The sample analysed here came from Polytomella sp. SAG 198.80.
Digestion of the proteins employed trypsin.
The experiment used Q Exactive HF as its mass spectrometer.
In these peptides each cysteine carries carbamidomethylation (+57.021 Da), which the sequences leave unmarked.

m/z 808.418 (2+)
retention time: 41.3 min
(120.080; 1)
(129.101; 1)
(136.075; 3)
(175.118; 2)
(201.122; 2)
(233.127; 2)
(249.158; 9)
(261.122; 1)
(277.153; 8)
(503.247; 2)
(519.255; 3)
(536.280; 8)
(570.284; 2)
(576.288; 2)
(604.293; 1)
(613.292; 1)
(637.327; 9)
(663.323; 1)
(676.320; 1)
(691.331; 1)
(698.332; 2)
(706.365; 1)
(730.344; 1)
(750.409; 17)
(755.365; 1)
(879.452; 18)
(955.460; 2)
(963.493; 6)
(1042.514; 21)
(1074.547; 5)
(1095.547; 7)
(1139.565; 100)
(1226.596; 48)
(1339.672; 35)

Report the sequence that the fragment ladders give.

The precursor ion at m/z 808.418 carries charge 2+, so its neutral mass is 1614.821 Da.

y series, read from the C-terminus, beginning at water plus a proton (19.018):
y1 175.118: +156.100 = R
y? 536.280: +361.162 = residues left unassigned
y? 637.327: +101.047 = T
y? 750.409: +113.082 = L/I
y? 879.452: +129.043 = E
y? 1042.514: +163.062 = Y
y? 1139.565: +97.051 = P
y? 1226.596: +87.031 = S
y? 1339.672: +113.076 = L/I
Mass difference, last y ion to MH+: 276.16 = a gap (could be L/I + Y, in either order)

So far the sequence reads (276.16 Da)LSPYELT(361.162 Da)R, with masses in place of the unread parts. L stands for leucine or isoleucine, which have the same mass.

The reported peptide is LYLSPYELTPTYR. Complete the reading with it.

276.16 Da is LY, whose residues add up to 276.147.
361.162 Da is PTY, whose residues add up to 361.164.
The peptide's calculated mass is 1614.829 Da.

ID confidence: 0.99
What each peak is: 175.118 [y1]; 536.280 [y4]; 637.327 [y5]; 750.409 [y6]; 879.452 [y7]; 1042.514 [y8]; 1139.565 [y9]; 570.284 [y9++]; 1226.596 [y10]; 1339.672 [y11]; 277.153 [b2]; 519.255 [y4-NH3]; 249.158 [a2]; 201.122 [internal-LS]; 233.127 [internal-PY-CO]; 261.122 [internal-PY]; 503.247 [internal-PYEL]; 604.293 [internal-PYELT]; 136.075 [Imm-Y]